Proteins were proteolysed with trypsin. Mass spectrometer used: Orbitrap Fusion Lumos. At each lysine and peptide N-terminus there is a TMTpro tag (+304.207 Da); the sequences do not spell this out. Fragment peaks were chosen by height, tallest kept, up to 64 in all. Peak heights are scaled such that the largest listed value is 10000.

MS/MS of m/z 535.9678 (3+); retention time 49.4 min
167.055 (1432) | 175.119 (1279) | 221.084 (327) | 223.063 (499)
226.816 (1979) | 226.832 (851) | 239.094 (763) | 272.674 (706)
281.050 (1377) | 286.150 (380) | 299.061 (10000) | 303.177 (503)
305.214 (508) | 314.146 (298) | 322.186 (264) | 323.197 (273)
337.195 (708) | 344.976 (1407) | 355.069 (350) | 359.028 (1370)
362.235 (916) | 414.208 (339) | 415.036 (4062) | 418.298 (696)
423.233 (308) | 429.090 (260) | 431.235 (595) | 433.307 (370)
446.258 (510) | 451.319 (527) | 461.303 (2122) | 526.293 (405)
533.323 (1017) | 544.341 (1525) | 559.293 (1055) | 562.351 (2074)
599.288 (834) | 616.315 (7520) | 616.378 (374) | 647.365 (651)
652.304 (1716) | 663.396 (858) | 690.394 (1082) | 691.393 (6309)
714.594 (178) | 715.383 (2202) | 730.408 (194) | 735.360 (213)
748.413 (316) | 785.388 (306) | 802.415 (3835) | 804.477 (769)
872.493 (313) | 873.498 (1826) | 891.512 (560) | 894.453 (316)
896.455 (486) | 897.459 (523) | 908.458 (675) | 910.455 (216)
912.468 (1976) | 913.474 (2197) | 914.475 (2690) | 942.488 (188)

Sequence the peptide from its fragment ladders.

The precursor at m/z 535.9678, charge 3+, has a neutral mass of 1604.882 Da.

y fragments, read from the C-terminus, starting with one water and one proton (19.018):
y1 175.119: +156.101 = R
y2 303.177: +128.058 = Q
y3 431.235: +128.058 = Q
y4 559.293: +128.058 = Q
y5 616.315: +57.022 = G
y6 715.383: +99.068 = V
y7 802.415: +87.032 = S
From the last y ion to the intact peptide (MH+): 803.47 = a gap of unknown composition

b-ion series, N-terminus onward, starting at 1.007 (a proton):
b1 362.235: +361.228 = G with the terminal +304.21
b2 461.303: +99.068 = V
b3 562.351: +101.048 = T
b4 691.393: +129.042 = E
b5 804.477: +113.084 = L/I
b6 891.512: +87.035 = S

matched_peptide = GVTELSVGQQQR; calculated_mass = 1604.881 Da. The ladders do not distinguish L from I.

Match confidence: 99%
Peak labels: 175.119 y1; 286.150 y2-NH3; 303.177 y2; 305.214 tag ion; 314.146 int. GQQ; 362.235 b1; 414.208 y3-NH3; 431.235 y3; 433.307 a2; 461.303 b2; 544.341 b3-H2O; 559.293 y4; 562.351 b3; 599.288 y5-NH3; 616.315 y5; 663.396 a4; 691.393 b4; 715.383 y6; 785.388 y7-NH3; 802.415 y7; 804.477 b5; 873.498 b6-H2O; 891.512 b6